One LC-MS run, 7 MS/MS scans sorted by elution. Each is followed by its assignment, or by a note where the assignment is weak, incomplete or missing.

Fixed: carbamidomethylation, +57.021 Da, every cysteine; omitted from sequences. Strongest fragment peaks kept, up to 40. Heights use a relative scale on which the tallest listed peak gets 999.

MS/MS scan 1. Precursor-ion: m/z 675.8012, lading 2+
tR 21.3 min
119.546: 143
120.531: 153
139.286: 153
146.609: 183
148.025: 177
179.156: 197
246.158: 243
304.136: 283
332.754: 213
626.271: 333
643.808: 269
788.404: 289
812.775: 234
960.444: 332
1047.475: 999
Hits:
1. VGM[+15.9949]SGN[+0.9840]EADQVAR (more likely than not)
2. VGM[+15.9949]SGNEADQ[+0.9840]VAR (less likely)
These differ only in where the modification sits.
Fragment annotation (first sequence):
1047.48 y10
626.27 y12^2
960.44 y9
304.14 b3
643.81 precursor-CH4SO^2
246.16 y2

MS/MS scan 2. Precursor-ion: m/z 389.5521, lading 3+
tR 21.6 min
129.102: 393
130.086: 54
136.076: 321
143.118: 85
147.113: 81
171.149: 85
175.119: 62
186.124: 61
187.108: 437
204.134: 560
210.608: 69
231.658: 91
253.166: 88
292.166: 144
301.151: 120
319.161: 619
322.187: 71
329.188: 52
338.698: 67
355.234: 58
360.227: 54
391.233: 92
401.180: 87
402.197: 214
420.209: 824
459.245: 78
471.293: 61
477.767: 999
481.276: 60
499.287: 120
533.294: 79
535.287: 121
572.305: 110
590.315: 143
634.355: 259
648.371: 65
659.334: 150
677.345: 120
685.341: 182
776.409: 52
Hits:
1. YKVVSGLTN[+0.9840]GK (almost certain)
PTMs: deamidation on N9; Elemental formula: C52H87N13O17
Fragment annotation:
420.21 y4
319.16 y3
204.13 y2
187.11 y2-NH3
129.10 y1-H2O
136.08 imm. Y
634.36 b6
402.20 y4-H2O
659.33 y7-H2O
292.17 b2
590.32 y6
301.15 y3-H2O
677.35 y7
572.31 y6-H2O
391.23 b3
147.11 y1
533.29 y5
210.61 y4^2
186.12 y2-H2O
130.09 y1-NH3
776.41 y8

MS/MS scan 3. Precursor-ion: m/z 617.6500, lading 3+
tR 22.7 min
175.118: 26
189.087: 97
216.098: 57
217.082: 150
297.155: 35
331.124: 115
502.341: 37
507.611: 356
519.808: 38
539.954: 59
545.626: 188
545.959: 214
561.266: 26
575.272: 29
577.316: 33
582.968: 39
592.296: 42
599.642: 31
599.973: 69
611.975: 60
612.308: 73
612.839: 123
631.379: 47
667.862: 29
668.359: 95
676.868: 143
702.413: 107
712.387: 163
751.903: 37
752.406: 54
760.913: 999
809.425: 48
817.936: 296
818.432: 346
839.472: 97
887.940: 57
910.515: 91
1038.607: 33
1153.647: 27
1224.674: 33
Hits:
1. SQ[+0.9840]NPAQADKAHAEITLR (more likely than not)
2. SQN[+0.9840]PAQADKAHAEITLR (less likely)
These differ only in where the modification sits.
Fragment annotation (first sequence):
760.91 y14^2
507.61 y14^3
818.43 y15^2 iso1
817.94 y15^2
545.96 y15^3 iso1
545.63 y15^3
712.39 y13^2
217.08 b2
676.87 y12^2
612.84 y11^2
331.12 b3
702.41 y6
839.47 y7
189.09 a2
668.36 y12-NH3^2
910.52 y8
612.31 precursor-NH3^3 iso1
611.98 precursor-NH3^3
752.41 y14-NH3^2
809.43 y15-NH3^2
631.38 y5
519.81 y9^2
751.90 y14-H2O^2
502.34 y4
297.16 internal PAQ
1224.67 y11
577.32 y10^2
1038.61 y9
575.27 b11^2
667.86 y12-H2O^2
1153.65 y10
175.12 y1

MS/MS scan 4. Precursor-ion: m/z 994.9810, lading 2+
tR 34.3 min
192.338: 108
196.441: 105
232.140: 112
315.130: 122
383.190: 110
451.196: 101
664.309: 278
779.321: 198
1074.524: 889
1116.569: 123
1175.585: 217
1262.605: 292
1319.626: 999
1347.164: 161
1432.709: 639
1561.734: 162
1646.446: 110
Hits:
1. ANELQ[+0.9840]LGSTPVVDYGPN[+0.9840]GR (highly likely)
PTMs: deamidation on Q5 and deamidation on N17; Elemental formula: C85H133N23O32
Fragment annotation:
1319.63 y13
1074.52 y10
1432.71 y14
1262.61 y12
664.31 y6
1175.59 y11
779.32 y7
1561.73 y15
315.13 b3
232.14 y2

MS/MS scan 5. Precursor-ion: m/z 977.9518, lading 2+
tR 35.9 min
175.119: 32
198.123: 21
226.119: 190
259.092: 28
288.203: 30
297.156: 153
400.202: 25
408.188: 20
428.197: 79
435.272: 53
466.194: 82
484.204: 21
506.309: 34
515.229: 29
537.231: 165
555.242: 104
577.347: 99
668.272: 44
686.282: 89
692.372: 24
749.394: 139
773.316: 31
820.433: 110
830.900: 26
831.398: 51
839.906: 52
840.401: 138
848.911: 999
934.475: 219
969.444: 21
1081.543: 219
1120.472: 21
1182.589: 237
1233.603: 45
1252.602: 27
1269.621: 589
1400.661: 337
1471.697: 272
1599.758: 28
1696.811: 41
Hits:
1. EEPQAMSTFNAGDAAFLR (almost certain)
PTMs: none; Elemental formula: C84H127N23O29S
Fragment annotation:
848.91 y16^2
1269.62 y12
1400.66 y13
1471.70 y14
1182.59 y11
934.48 y9
1081.54 y10
226.12 internal PQ
537.23 b5-H2O
297.16 internal PQA
749.39 y7
840.40 y16-NH3^2
820.43 y8
555.24 b5
577.35 y5
686.28 b6
466.19 b4-H2O
428.20 internal PQAM
435.27 y3
839.91 y16-H2O^2
668.27 b6-H2O
1696.81 y16
506.31 y4
175.12 y1
773.32 b7
288.20 y2
515.23 internal PQAMS
259.09 b2
1599.76 y15
1252.60 y12-NH3
692.37 y6
969.44 precursor-NH3^2
484.20 b4
198.12 internal PQ-CO

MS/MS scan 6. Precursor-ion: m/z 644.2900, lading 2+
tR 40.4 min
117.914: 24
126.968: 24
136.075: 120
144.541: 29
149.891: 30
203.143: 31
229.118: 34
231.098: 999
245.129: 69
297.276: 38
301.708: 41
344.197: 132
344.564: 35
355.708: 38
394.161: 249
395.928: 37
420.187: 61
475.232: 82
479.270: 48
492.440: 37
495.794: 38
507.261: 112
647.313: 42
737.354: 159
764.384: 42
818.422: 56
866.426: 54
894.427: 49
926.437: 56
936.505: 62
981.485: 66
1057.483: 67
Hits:
1. FSQGMPFVYPD (more likely than not)
Fragment annotation:
231.10 y2
394.16 y3
737.35 y6
344.20 internal PFV
136.08 imm. Y
507.26 internal PFVY
245.13 internal PF
1057.48 b9
420.19 b4
866.43 a8
894.43 b8

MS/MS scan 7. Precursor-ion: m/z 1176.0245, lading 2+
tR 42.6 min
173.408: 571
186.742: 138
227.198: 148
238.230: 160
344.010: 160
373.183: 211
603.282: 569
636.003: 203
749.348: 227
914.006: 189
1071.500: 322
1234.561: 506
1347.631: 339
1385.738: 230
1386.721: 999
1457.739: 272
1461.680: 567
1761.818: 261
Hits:
1. MSGANESNVNLYEFDNLMFR (highly likely)
PTMs: none; Elemental formula: C101H151N27O34S2
Fragment annotation:
1461.68 y11
1234.56 y9
1347.63 y10
1071.50 y8
1761.82 y14

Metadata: Species sampled: Ferrimicrobium acidiphilum DSM 19497. Experimental condition: strain: DSM 19497; material: cells. Digested with trypsin. Note that the data were acquired on Orbitrap Fusion with HCD fragmentation.